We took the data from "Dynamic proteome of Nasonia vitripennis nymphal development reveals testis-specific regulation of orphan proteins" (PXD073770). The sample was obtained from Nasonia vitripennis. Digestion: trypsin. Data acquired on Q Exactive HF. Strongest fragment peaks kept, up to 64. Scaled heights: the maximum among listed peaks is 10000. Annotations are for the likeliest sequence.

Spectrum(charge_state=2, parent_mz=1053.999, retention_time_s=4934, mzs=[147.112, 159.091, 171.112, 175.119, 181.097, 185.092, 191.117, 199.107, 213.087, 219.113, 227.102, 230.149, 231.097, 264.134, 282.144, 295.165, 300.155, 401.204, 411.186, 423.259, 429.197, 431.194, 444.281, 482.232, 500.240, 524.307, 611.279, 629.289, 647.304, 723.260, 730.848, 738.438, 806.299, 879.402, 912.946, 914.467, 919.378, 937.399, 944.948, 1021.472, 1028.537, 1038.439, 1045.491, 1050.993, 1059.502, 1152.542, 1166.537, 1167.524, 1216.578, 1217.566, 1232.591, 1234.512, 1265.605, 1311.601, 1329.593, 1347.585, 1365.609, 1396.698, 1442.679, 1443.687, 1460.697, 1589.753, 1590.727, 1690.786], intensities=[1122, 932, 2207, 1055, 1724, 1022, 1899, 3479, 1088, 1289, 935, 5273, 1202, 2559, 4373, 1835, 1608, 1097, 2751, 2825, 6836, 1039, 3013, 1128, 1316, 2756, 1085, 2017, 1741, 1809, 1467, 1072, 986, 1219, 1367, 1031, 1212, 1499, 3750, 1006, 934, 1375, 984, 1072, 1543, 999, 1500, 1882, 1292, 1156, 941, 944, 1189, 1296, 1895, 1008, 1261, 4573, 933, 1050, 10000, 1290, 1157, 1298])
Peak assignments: y2 at 295.165, y3 at 423.259, y4 at 524.307, y6 at 738.438, y10 at 1216.578, y12 at 1460.697, y12^2+ at 730.848, y13 at 1589.753, y14 at 1690.786, y16^2+ at 944.948, b2 at 219.113, b6 at 647.304, y12-CH4SO at 1396.698, y12-H2O at 1442.679, y12-NH3 at 1443.687, y16-CH4SO^2+ at 912.946, b6-H2O at 629.289, a2 at 191.117, prec-NH3^2+ at 1045.491, PTT-H2O internal at 282.144, PTT internal at 300.155, PTTE internal at 429.197, TITK internal at 444.281, PFSM[Oxidation]ED internal at 723.260
Likeliest peptide: FAPTTEPFSM[Oxidation]EDTITKYL (0.99)
Molecular formula: C96H143N19O32S | Bond coverage: 9 of 17 | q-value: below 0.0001 | Protein match: Glutathione peroxidase (100114603, A0A7M7G8T9) | Location: 190-207 | Taxon: Nasonia vitripennis | Neutral mass: 2105.983 Da | Order taken from the database: F1-A2, P3-T4, P7-F8, S9-D12, T13-I14, Y17-L18